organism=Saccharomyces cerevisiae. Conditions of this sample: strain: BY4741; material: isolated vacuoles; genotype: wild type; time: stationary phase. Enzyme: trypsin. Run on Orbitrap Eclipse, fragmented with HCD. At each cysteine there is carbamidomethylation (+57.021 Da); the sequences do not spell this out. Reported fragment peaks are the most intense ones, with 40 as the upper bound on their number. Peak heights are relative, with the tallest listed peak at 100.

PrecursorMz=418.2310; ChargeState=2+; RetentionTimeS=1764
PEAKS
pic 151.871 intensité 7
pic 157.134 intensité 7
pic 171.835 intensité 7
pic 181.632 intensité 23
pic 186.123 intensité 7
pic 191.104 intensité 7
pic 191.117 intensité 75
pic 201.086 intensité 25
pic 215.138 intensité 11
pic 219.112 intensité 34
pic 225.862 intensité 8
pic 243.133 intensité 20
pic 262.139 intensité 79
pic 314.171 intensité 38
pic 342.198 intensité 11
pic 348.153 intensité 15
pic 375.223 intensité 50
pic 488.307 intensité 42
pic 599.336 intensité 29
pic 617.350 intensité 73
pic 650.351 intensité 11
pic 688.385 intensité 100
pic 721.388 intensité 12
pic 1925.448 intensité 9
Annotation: y2 262.139, y3 375.223, y4 488.307, y5 617.350, y6 688.385, b2 219.112, b3 348.153, y5-H2O 599.336, a2 191.117, int(AE) 201.086, int(EL-CO) 215.138, int(EL) 243.133, int(AEL) 314.171, int(LLD) 342.198
Candidate: FAELLDK
Match confidence: 99%
Mods: none; Calculated monoisotopic mass: 834.4487 Da; Precursor error: -1.5 ppm; Cleavages seen: 5 of 6; Organism: Saccharomyces cerevisiae; Order not fixed by the main ion series: D6-K7